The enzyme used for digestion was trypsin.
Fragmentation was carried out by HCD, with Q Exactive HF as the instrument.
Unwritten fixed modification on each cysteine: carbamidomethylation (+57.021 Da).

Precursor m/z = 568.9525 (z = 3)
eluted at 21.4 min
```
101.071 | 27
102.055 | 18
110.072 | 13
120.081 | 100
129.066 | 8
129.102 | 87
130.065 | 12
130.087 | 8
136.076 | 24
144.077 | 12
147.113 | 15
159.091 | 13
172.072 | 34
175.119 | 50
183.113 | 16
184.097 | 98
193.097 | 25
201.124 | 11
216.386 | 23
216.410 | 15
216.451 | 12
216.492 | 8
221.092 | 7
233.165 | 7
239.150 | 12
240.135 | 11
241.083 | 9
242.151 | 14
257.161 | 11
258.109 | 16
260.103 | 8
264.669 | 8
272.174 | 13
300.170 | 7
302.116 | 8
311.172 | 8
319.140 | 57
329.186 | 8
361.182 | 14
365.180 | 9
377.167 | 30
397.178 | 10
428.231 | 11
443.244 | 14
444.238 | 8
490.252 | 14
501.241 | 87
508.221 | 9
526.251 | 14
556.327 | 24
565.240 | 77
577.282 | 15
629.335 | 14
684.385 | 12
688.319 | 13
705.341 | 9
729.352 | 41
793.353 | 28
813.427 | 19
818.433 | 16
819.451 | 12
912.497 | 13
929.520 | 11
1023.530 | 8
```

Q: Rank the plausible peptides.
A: KQWLQEVK[+100.0160]GM[+15.9949]ADR
Conf.: near certain

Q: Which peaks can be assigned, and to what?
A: immonium Q 101.071 | immonium E 102.055 | b2-H2O++ 120.081 | immonium W 159.091 | y1+ 175.119 | b2-H2O+ 239.150 | b2-NH3+ 240.135 | b2+ 257.161 | y3+ 361.182 | y6-CH4SO++ 365.180 | y6++ 397.178 | internal QWL 428.231 | b3+ 443.244 | y5-CH4SO+ 501.241 | y4+ 508.221 | y12+++ 526.251 | b4+ 556.327 | y5+ 565.240 | b5+ 684.385 | y6-CH4SO+ 729.352 | y6+ 793.353 | b6+ 813.427 | b7+ 912.497